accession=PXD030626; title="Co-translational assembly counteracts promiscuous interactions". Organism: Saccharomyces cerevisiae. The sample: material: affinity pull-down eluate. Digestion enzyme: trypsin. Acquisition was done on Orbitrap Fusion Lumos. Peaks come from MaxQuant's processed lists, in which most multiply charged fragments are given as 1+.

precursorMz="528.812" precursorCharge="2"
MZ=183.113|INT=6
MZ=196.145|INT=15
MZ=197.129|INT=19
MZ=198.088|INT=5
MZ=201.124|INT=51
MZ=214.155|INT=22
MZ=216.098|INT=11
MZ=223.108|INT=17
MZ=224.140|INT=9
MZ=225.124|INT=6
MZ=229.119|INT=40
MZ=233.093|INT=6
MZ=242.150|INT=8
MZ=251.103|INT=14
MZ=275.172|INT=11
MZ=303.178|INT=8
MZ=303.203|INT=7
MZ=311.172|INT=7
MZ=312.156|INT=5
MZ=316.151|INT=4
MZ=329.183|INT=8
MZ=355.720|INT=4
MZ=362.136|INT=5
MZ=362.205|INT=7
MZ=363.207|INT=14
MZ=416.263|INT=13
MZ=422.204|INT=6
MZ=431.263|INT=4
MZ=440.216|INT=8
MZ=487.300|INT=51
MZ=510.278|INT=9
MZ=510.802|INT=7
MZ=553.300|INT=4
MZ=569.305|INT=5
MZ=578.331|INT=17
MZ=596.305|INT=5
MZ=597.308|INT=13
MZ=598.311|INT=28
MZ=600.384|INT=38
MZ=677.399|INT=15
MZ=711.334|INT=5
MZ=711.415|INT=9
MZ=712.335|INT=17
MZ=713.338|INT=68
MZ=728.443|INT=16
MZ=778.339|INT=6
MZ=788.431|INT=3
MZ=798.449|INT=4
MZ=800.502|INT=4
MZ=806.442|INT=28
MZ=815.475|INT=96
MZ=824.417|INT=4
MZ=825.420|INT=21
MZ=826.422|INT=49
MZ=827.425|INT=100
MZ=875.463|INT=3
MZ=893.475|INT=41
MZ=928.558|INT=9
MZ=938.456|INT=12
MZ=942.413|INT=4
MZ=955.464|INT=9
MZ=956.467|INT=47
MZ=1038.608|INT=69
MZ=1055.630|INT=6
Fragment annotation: y2 +QR 303.18 | y3 +L 416.26 | y4 +A 487.30 | y5 +I 600.38 | y6 +Q 728.44 | y7 +S 815.48 | y8 +L 928.56 | b2 +QL 242.15 | b3 +S 329.18 | y6-NH3 711.42 | y7-NH3 798.45 | b2-H2O 224.14 | b2-NH3 225.12 | b3-H2O 311.17 | b3-NH3 312.16 | b4-NH3 440.22 | b5-NH3 553.30 | a2 214.16
Proposed peptide: QLSQIALQR (confidence 0.99)
Formula: C45H81N15O14; Explained intensity: 27%; Cleavages seen: 7 of 8; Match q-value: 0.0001; Protein: Transcriptional regulatory protein RXT2 (RXT2, P38255); Residues: 333-341; Species: Saccharomyces cerevisiae; Observed mass: 1055.609 Da; Residues whose order the peaks leave open: Q8-R9